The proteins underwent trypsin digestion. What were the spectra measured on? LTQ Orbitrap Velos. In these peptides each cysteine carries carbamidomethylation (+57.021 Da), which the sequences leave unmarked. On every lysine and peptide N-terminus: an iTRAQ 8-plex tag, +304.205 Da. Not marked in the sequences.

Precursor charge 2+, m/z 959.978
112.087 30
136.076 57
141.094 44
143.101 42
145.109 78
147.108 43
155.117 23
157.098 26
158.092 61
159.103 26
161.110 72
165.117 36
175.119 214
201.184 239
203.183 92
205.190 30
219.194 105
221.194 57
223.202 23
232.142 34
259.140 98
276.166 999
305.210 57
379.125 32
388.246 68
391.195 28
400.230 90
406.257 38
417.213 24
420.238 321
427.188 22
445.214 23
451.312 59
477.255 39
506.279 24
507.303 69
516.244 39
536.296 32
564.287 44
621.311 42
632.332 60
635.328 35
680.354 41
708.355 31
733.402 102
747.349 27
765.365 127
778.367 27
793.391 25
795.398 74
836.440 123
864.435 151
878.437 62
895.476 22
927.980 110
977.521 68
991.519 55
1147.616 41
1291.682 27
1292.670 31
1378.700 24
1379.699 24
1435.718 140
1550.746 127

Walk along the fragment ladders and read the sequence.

The precursor is at m/z 959.978, its charge is 2+, and its neutral mass is 1917.941 Da.

Take water plus a proton (19.018) as the start and read the y series from the C-terminus:
y1 175.119: +156.101 = R
y2 276.166: +101.047 = T
y3 391.195: +115.029 = D
y 632.332: +241.137 = a gap consistent with L/I + Q
y 795.398: +163.066 = Y
Final y -> MH+: 1123.55 = a gap, not read here

We read the b series from the N-terminus, starting from a proton (1.007):
b1 420.238: +419.231 = D with the terminal +304.21
b2 477.255: +57.017 = G
b3 564.287: +87.032 = S
b4 621.311: +57.024 = G
b5 708.355: +87.044 = S
b6 765.365: +57.010 = G
b7 864.435: +99.070 = V
b8 977.521: +113.086 = L/I

Across the two ladders, b 977.521 to the complement of y 795.398: 147.04 = M(+15.99)

That gives DGSGSGVLM[+15.9949]Y(241.137 Da)DTR; these steps do not settle the rest. Any L could be I.

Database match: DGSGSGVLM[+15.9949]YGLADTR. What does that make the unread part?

GLA weighs 241.143, for the gap of 241.137.
The whole peptide comes to 1917.941 Da, against 1917.941 measured.

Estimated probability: 0.99
Annotation: y(2)+ at 276.166, b(1)+ at 420.238, y(1)+ at 175.119, b(7)+ at 864.435, y(15)-CH4SO+ at 1435.718, b(6)+ at 765.365, a(7)+ at 836.440, prec-CH4SO++ at 927.980, y(2)-NH3+ at 259.140, y(7)+ at 795.398, b(8)+ at 977.521, y(8)-CH4SO+ at 878.437, y(1)-NH3+ at 158.092, y(6)+ at 632.332, immonium Y at 136.076, tag ion at 305.210, y(9)-CH4SO+ at 991.519, b(3)+ at 564.287, b(4)+ at 621.311, a(5)+ at 680.354, b(2)+ at 477.255, a(3)+ at 536.296, b(5)+ at 708.355, immonium R-NH3 at 112.087, y(3)+ at 391.195, b(6)-H2O+ at 747.349, y(7)-NH3+ at 778.367, GV internal at 157.098, y(14)-CH4SO+ isotope at 1379.699, GVLM[+15.9949] internal at 417.213, y(14)-CH4SO+ at 1378.700